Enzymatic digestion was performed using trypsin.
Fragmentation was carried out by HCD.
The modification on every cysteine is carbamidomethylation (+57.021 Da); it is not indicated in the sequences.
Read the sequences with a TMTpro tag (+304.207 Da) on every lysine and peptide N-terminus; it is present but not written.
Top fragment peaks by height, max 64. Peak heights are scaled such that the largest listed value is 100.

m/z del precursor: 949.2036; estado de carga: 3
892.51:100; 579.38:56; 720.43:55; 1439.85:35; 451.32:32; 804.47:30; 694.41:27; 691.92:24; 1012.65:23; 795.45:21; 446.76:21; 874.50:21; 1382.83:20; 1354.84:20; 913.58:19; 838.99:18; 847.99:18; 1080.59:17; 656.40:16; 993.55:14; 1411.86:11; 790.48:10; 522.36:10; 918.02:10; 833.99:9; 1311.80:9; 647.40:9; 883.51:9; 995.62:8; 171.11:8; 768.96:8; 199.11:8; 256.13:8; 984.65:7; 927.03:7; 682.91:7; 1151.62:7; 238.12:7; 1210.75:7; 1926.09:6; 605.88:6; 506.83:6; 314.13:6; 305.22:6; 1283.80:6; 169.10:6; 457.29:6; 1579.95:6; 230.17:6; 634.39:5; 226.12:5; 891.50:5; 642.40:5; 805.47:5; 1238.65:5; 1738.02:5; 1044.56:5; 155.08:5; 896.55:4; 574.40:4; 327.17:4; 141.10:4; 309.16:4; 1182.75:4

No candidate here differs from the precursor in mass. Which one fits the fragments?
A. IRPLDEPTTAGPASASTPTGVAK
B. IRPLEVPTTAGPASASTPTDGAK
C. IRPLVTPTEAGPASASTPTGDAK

Candidate B. Matched b and y ions per candidate: 4 for A, 29 for B and 24 for C.

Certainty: firm, 99%
Peak annotations:
y6	892.51
y3	579.38
b11²⁺	720.43
b11	1439.85
y1	451.32
b13²⁺	804.47
y4	694.41
b10²⁺	691.92
b6	1012.65
y5	795.45
y6²⁺	446.76
y6-H2O	874.50
b10	1382.83
a10	1354.84
b5	913.58
b14-H2O²⁺	838.99
b14²⁺	847.99
y8	1080.59
b9²⁺	656.40
y7	993.55
a11	1411.86
y2	522.36
b16-H2O²⁺	918.02
b9	1311.80
b9-H2O²⁺	647.40
b15²⁺	883.51
b6-NH3	995.62
int PT-CO	171.11
b12²⁺	768.96
int PT	199.11
int PAS	256.13
a6	984.65
b16²⁺	927.03
b10-H2O²⁺	682.91
y9	1151.62
int PAS-H2O	238.12
b8	1210.75
b8²⁺	605.88
b6²⁺	506.83
int PTD	314.13
tag ion	305.22
a9	1283.80
int PA	169.10
b5²⁺	457.29
int AGP	226.12
y10	1238.65
int GP	155.08
b5-NH3	896.55
b2	574.40
int TAGP	327.17
int PA-CO	141.10
a8	1182.75